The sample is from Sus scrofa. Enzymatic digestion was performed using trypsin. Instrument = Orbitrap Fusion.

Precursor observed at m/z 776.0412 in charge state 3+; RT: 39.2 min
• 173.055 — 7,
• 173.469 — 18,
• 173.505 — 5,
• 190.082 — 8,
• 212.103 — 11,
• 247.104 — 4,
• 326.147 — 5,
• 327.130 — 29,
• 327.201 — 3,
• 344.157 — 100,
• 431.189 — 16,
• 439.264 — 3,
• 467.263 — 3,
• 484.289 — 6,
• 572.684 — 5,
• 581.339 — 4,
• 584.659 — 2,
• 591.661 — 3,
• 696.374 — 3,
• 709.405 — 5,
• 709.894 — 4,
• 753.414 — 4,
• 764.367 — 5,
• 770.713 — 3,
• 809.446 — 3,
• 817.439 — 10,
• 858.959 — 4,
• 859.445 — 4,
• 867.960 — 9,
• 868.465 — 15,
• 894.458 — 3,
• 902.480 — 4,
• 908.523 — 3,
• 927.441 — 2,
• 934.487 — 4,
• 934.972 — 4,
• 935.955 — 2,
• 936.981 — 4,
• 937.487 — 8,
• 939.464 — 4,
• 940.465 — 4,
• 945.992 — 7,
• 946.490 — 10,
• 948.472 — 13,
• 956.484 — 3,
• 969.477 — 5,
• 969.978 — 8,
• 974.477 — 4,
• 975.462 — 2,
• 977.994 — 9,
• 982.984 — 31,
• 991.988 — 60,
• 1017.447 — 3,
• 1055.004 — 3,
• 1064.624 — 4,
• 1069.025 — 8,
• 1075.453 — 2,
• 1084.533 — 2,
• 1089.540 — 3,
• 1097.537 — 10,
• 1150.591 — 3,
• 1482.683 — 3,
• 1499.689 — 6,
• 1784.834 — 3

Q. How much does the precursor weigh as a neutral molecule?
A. (m/z − 1.00728) × 3 = 2325.102 Da.

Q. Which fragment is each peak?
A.
mz,ion
190.082,y2 +GN
247.104,y3 +G
344.157,y4 +P
431.189,y5 +S
484.289,b5
581.339,b6 +P
696.374,b7 +D
809.446,b8 +I
908.523,b9 +V
1064.624,b10 +R
709.405,b13^2 +PQQ
817.439,b15^2 +SE
867.960,b16^2 +T
948.472,b17^2 +C[Carboxymethyl]
991.988,b18^2 +S
1069.025,b20^2 +PG
1097.537,b21^2 +G
173.055,y2-NH3
326.147,y4-H2O
327.130,y4-NH3
1055.004,y20-H2O^2
467.263,b5-NH3
858.959,b16-H2O^2
859.445,b16-NH3^2
939.464,b17-H2O^2
982.984,b18-H2O^2
212.103,NP internal
868.465,b16^2+i

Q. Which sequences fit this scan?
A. AKGLNPDIVRPQQSETC[Carboxymethyl]SPGGN
Estimated confidence: 99%
Runners-up: none

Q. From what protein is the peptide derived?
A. Lipocalin-1 (LCN1, P53715), residues 155 to 176.

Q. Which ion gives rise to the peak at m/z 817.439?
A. m/z 817.439 represents b15^2, namely the first 15 residues (AKGLNPDIVRPQQSE), charge 2+.

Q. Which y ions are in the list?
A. y2, y3, y4 and y5.